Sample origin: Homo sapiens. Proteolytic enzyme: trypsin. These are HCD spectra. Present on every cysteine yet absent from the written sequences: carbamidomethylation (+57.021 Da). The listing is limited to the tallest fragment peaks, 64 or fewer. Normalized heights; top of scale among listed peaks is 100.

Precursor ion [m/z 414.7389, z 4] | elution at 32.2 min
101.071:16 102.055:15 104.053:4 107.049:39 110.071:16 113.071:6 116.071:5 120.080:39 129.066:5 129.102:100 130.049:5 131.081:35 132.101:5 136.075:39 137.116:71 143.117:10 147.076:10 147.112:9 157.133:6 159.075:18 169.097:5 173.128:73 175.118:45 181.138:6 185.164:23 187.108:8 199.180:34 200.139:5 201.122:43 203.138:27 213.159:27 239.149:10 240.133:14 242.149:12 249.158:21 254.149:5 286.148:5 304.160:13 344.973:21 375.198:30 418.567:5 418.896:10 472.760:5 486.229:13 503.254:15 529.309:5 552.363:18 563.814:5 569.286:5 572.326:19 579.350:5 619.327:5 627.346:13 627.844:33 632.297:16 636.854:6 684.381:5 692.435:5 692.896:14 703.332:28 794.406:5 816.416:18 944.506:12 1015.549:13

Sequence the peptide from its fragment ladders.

Precursor m/z = 414.7389, charge = 4+, neutral mass = 1654.926 Da.

Reading from the C-terminal end, the y series starts at water plus a proton (19.018):
y1 175.118: +156.100 = R
y2 304.160: +129.042 = E
y3 375.198: +71.038 = A
y4 503.254: +128.056 = Q
y5 632.297: +129.043 = E
y6 703.332: +71.035 = A
y7 816.416: +113.084 = L/I
y8 944.506: +128.090 = K
y9 1015.549: +71.043 = A
Going from the last y ion to the whole peptide (MH+): 640.38 = a gap (residues unknown)

These steps get as far as [gap 640.38]AKLAEQAER, leaving the gaps open. Mass does not tell L from I, so L stands for either.

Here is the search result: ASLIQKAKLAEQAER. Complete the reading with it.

640.38 = ASLIQK (calculated 640.391)
Total: 1654.937 Da calculated, 1654.926 Da from the precursor.

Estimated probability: 0.99
Explained peaks: Imm-Q at 101.071; Imm-E at 102.055; a2 at 131.081; b2 at 159.075; y1 at 175.118; b3-H2O at 254.149; y2-H2O at 286.148; y2 at 304.160; y3 at 375.198; y8++ at 472.760; y4-NH3 at 486.229; y4 at 503.254; y10-NH3++ at 563.814; y10++ at 572.326; y11-H2O++ at 627.346; y11-NH3++ at 627.844; y5 at 632.297; y12-NH3++ at 684.381; y12++ at 692.896; y6 at 703.332; y7 at 816.416; y8 at 944.506; y9 at 1015.549